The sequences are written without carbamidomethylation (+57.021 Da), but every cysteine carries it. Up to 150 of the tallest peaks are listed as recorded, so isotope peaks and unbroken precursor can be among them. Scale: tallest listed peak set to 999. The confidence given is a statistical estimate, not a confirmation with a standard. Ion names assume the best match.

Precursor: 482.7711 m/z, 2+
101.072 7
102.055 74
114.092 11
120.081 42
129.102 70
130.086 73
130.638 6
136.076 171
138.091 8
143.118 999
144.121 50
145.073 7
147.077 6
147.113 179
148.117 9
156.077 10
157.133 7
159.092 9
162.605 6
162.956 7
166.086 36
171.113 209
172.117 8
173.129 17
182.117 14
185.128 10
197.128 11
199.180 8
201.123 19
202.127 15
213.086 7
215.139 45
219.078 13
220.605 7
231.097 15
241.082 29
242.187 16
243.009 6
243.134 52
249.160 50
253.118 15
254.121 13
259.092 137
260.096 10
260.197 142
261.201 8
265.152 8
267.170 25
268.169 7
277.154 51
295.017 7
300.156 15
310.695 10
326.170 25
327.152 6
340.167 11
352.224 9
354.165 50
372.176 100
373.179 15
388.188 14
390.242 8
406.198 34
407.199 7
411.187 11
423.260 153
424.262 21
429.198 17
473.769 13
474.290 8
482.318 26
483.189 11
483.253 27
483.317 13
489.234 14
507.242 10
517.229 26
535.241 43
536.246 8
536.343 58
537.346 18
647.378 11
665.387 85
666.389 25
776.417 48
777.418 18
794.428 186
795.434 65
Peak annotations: 147.113 y1 | 260.197 y2 | 423.260 y3 | 536.343 y4 | 665.387 y5 | 794.428 y6 | 171.113 b2 | 300.156 b3 | 429.198 b4 | 129.102 y1-H2O | 130.086 y1-NH3 | 242.187 y2-H2O | 647.378 y5-H2O | 776.417 y6-H2O | 411.187 b4-H2O | 143.118 a2 | 473.769 parent-H2O++ | 215.139 int(LE-CO) | 231.097 int(EE-CO) | 241.082 int(EE-H2O) | 243.134 int(LE) | 249.160 int(IY-CO) | 259.092 int(EE) | 277.154 int(IY) | 354.165 int(LEE-H2O) | 372.176 int(LEE) | 388.188 int(EIY-H2O) | 406.198 int(EIY) | 535.241 int(EEIY) | 102.055 E immonium | 136.076 Y immonium | 144.121 a2 isotope | 148.117 y1 isotope | 172.117 b2 isotope | 260.096 int(EE) isotope | 261.201 y2 isotope | 373.179 int(LEE) isotope | 407.199 int(EIY) isotope | 424.262 y3 isotope | 536.246 int(EEIY) isotope | 537.346 y4 isotope | 666.389 y5 isotope | 777.418 y6-H2O isotope | 795.434 y6 isotope
Peptide call: GLEEIYLK (99%)
Mods: none
Formula: C45H73N9O14
Theoretical neutral mass: 963.5277 Da
Precursor mass error: -0.1 ppm
Matched intensity: 86%
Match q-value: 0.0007
Measured neutral mass: 963.528 Da

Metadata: Proteins were cut into peptides with trypsin. Fragmentation by HCD; spectra measured on Q Exactive HF.